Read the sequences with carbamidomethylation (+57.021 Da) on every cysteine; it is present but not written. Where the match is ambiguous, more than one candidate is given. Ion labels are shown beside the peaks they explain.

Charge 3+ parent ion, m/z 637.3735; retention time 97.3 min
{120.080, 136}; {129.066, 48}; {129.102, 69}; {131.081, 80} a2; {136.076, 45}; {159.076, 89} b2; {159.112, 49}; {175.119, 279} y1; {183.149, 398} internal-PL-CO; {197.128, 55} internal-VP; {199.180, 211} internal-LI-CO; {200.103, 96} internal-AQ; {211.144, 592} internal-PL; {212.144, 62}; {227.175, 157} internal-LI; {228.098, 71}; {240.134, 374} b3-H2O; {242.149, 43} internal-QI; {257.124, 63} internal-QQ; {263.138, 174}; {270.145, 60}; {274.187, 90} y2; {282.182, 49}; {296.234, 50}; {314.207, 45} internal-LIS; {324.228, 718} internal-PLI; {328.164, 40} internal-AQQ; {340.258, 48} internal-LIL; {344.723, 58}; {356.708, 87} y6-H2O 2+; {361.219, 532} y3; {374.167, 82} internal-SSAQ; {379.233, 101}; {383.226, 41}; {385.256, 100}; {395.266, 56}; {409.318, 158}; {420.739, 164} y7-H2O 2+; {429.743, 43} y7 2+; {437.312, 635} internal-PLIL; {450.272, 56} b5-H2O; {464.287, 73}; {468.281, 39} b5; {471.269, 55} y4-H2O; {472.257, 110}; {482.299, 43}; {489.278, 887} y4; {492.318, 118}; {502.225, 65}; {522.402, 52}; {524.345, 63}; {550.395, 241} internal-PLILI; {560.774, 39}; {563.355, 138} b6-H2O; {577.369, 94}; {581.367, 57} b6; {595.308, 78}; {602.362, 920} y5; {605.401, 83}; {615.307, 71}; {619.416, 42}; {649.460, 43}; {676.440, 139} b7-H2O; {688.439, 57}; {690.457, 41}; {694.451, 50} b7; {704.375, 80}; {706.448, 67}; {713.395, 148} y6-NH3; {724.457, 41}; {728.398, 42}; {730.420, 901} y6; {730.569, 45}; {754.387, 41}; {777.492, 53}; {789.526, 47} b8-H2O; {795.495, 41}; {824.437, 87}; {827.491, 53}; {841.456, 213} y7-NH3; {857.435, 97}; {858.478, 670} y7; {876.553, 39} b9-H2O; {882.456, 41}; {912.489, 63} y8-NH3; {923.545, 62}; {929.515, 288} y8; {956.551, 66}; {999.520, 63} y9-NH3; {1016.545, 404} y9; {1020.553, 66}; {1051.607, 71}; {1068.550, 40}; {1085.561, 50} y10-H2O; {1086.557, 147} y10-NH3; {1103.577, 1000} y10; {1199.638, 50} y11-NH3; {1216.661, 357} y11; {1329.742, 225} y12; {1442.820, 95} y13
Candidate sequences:
1. ASVPLILISSAQQIQSVR [near certain]
Mods: none
Calculated monoisotopic mass: 1909.0997 Da
Share of listed intensity explained: 78%
Backbone bonds with an ion: 14 of 17
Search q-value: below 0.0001
Protein's organism: Pisum sativum
Residues whose order the peaks leave open: A1-S2, V3-L5

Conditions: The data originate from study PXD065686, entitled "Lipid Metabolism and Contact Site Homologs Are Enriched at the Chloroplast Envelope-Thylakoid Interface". Organism(s): Lathyrus oleraceus. Experimental condition: material: chloroplast membrane fraction; extract: sucrose gradient membrane fraction, in-gel tryptic digest. Enzymatic digestion was performed using trypsin. Instrument: Orbitrap Eclipse.